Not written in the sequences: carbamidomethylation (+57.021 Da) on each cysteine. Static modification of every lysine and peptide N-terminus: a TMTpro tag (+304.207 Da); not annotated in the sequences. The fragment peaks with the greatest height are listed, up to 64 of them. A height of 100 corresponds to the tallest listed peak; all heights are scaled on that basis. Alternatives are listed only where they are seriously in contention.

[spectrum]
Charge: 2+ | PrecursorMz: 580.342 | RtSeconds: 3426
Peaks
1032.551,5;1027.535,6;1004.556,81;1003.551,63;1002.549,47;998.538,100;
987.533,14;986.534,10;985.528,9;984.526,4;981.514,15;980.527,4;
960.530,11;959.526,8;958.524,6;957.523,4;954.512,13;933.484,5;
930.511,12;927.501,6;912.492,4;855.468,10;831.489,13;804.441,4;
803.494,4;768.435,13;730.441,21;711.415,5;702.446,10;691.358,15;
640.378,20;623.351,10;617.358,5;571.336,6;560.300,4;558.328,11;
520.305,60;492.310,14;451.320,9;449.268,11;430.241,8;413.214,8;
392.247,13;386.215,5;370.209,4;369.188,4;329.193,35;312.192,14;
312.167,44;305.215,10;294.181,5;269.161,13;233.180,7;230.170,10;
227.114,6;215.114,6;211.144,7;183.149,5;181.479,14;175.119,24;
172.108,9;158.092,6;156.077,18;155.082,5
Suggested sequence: SGAPLTPGR [confident]
Explained intensity: 38%; Species: Mus musculus; Precursor neutral mass: 1158.669 Da; Stretches of unproven order: P7-G8
Peak identities:
ion	m/z
b3	520.31
y3-NH3	312.17
y3	329.19
y1	175.12
b5	730.44
y6	640.38
a3	492.31
int. PLT	312.19
b1	392.25
b6	831.49
y8	768.44
b2	449.27
tag ion	305.22
y6-NH3	623.35
a5	702.45
y4	430.24
y4-NH3	413.21
y1-NH3	158.09
p-H2O²⁺	571.34
y2-NH3	215.11
y7	711.42
b4	617.36
int. PLT-H2O	294.18
a6	803.49

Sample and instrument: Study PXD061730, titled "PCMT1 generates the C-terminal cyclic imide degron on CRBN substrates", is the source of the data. The study's record names Homo sapiens and Mus musculus. Conditions of this sample: run type: fraction series; material: hippocampus; tmt channels: wild type and Crbn knockout mice (4 each); fraction: 7. The digest was prepared with trypsin. Acquisition details: instrument Orbitrap Eclipse, fragmentation HCD.